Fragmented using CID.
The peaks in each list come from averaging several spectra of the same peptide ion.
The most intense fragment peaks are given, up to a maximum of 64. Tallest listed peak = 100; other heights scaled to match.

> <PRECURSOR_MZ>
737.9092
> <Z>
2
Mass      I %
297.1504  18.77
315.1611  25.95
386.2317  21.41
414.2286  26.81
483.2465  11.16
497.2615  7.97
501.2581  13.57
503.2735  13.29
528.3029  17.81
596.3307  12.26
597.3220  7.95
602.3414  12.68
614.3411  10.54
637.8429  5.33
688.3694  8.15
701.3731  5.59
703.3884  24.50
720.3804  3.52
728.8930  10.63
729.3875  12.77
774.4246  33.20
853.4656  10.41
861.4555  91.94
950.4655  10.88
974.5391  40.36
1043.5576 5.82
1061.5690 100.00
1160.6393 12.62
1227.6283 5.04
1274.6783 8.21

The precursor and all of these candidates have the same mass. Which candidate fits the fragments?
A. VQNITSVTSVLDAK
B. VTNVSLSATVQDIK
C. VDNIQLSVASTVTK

Option B.

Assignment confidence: 0.99
Annotated peaks: 297.1504 (b(3)-H2O), 315.1611 (b(3)), 386.2317 (a(4)), 414.2286 (b(4)), 483.2465 (b(5)-H2O), 501.2581 (b(5)), 503.2735 (y(4)), 596.3307 (b(6)-H2O), 597.3220 (b(6)-NH3), 602.3414 (y(5)), 614.3411 (b(6)), 637.8429 (y(12)++), 688.3694 (y(13)++), 701.3731 (b(7)), 703.3884 (y(6)), 728.8930 (parent-H2O++), 729.3875 (parent-NH3++), 774.4246 (y(7)), 861.4555 (y(8)), 974.5391 (y(9)), 1043.5576 (y(10)-H2O), 1061.5690 (y(10)), 1160.6393 (y(11)), 1274.6783 (y(12))